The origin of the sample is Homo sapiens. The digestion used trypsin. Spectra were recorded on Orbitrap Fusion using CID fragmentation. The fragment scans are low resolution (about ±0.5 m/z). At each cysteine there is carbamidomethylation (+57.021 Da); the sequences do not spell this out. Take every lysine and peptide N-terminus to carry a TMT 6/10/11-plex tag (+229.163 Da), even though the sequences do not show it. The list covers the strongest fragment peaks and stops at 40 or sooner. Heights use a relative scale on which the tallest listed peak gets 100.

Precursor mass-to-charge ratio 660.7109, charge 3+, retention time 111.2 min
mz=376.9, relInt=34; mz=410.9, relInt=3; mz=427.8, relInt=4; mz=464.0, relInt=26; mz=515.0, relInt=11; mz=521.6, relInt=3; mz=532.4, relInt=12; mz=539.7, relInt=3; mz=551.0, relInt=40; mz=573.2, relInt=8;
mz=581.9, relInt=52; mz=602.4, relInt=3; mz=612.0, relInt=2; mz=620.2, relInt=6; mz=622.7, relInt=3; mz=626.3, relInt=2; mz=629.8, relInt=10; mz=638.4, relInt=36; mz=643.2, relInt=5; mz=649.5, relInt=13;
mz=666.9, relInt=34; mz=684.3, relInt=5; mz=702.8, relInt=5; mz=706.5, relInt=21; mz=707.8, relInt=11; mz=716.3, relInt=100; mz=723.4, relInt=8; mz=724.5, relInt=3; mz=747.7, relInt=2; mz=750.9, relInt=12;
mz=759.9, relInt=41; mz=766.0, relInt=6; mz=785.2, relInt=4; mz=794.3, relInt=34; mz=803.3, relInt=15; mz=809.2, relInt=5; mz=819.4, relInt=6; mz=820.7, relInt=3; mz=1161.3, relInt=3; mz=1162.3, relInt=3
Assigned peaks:
- 716.3: b12++
- 759.9: b13++
- 794.3: b14-H2O++
- 706.5: y5
- 803.3: b14++
- 649.5: y4
- 515.0: y8-H2O++
- 629.8: y10++
- 723.4: b5
- 819.4: y6
- 820.7: b6
- 724.5: b5 13C
Likeliest peptide: SGFTTPNQVLGVSSK (0.90)
Modified residues: only the fixed ones
Elemental formula: C82[13C]8H148N20[15N]2O27
Theoretical neutral mass: 1979.1093 Da
Precursor error: +0.8 ppm
Backbone bonds with an ion: 8 of 14
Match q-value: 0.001
Taxon: Homo sapiens
Observed mass: 1979.111 Da
Order not shown by the fragments: S1-T5, N7-V9